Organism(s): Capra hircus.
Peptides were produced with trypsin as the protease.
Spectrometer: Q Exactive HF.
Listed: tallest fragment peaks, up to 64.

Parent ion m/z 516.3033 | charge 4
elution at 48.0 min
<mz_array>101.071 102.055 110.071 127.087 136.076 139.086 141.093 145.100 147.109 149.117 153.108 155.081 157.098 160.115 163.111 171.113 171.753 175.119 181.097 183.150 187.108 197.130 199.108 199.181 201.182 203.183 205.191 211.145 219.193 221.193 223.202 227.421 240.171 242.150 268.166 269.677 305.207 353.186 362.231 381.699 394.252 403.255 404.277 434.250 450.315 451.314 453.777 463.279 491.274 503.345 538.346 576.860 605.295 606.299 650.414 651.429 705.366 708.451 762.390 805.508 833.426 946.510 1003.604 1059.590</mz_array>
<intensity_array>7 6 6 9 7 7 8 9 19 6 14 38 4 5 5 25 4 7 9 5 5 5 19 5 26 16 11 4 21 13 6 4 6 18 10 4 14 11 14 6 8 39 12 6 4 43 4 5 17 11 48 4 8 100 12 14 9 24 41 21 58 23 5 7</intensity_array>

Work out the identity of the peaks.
{"102.055": "imm(E)", "127.087": "int. PG-CO", "155.081": "int. PG", "157.098": "int. VG", "171.113": "int. GL", "181.097": "int. PT-H2O", "199.108": "int. PT", "242.150": "int. GAL", "269.677": "y2++", "362.231": "b1", "394.252": "y5-H2O++", "403.255": "y5++", "451.314": "y1", "453.777": "y6++", "463.279": "a2", "491.274": "b2", "538.346": "y2", "606.299": "b3", "651.429": "y3", "705.366": "b4", "708.451": "y4", "762.390": "b5", "805.508": "y5", "833.426": "b6", "946.510": "b7", "1003.604": "y7", "1059.590": "b8"}

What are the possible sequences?
(itraq8)-GEDVGALLPTPGLSK(itraq8)
ID confidence: 99%

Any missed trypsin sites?
No site was missed.

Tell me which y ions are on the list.
y1, y2, y3, y4, y5, y6 and y7.

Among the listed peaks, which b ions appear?
b1, b2, b3, b4, b5, b6, b7 and b8.